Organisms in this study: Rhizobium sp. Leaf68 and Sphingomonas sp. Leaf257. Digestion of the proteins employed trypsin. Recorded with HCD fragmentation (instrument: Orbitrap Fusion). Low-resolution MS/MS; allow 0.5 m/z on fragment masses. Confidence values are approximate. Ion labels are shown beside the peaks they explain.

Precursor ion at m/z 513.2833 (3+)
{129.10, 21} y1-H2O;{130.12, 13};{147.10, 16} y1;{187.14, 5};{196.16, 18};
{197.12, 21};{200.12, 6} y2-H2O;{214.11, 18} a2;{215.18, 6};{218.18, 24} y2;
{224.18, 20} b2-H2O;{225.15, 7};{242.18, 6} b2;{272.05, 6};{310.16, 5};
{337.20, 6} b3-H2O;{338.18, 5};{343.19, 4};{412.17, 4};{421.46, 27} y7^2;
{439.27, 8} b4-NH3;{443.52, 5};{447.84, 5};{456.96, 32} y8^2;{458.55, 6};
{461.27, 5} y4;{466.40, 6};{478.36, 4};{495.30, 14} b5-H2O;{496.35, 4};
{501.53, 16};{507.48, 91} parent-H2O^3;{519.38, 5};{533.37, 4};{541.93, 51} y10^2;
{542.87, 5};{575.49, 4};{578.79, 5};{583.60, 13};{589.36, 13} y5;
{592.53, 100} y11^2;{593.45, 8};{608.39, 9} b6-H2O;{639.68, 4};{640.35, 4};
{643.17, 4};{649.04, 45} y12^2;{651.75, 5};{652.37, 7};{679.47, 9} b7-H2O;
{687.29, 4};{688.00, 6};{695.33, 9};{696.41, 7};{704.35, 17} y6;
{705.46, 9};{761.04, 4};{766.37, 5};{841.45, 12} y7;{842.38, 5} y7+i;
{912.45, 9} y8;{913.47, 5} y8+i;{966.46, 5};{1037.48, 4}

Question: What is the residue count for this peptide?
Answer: Its length is 14 residues.

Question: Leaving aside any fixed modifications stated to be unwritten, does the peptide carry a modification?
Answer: Negative.

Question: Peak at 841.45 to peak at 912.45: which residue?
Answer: Between the peaks lies a gap of 71.00, matching alanine (A), for which the residue mass is 71.04.

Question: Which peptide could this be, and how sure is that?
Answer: QLITGIAHDKNEAK (prob. 0.99)

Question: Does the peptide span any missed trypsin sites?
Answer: Yes; the enzyme missed 1, after K10.

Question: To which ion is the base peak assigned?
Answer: The peak at m/z 592.53 comes from y11^2, that is, the last 11 residues (TGIAHDKNEAK), charge 2+.